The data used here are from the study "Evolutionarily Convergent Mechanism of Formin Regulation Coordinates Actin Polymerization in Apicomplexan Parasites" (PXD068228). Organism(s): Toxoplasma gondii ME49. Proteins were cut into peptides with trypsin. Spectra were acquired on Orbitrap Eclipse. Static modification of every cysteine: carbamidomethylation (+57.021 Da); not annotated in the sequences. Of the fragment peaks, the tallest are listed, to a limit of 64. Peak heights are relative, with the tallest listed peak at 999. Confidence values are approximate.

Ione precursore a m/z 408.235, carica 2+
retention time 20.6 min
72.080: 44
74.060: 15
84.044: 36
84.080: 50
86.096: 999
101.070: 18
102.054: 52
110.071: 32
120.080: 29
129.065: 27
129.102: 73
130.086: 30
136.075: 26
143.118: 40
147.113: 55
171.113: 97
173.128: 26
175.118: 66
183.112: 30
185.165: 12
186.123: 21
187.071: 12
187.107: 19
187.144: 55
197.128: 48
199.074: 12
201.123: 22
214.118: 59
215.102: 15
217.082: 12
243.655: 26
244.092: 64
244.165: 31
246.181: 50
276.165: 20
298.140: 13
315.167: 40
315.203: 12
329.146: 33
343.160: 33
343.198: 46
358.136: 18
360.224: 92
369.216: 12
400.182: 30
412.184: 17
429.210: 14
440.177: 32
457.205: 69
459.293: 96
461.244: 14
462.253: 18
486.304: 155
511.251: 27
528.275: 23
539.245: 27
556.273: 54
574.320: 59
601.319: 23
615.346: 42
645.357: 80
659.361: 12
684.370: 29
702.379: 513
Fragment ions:
- y1, 147.113
- y2, 246.181
- y3, 360.224
- y4, 459.293
- y5, 574.320
- y6, 645.357
- y7, 702.379
- b2, 171.113
- y1-H2O, 129.102
- y1-NH3, 130.086
- y3-NH3, 343.198
- y7-H2O, 684.370
- a2, 143.118
- internal-GA-CO, 101.070
- internal-GA, 129.065
- internal-VN-CO, 186.123
- internal-AD, 187.071
- internal-DV-CO, 187.107
- internal-VN, 214.118
- internal-DV, 215.102
- internal-GAD, 244.092
- internal-DVN, 329.146
- internal-GADV, 343.160
- internal-ADVN, 400.182
- immonium V, 72.080
- immonium K-NH3, 84.080
- immonium L/I, 86.096
Candidates: {"IGADVNVK": "high, 99%"}
Modified residues: none; Molecular formula: C35H62N10O12; Theoretical neutral mass: 814.4549 Da; Intensity explained: 70%; Bond coverage: 7 of 7; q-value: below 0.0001; Taxon: Toxoplasma gondii; Observed mass: 814.455 Da; Order not fixed by the main ion series: none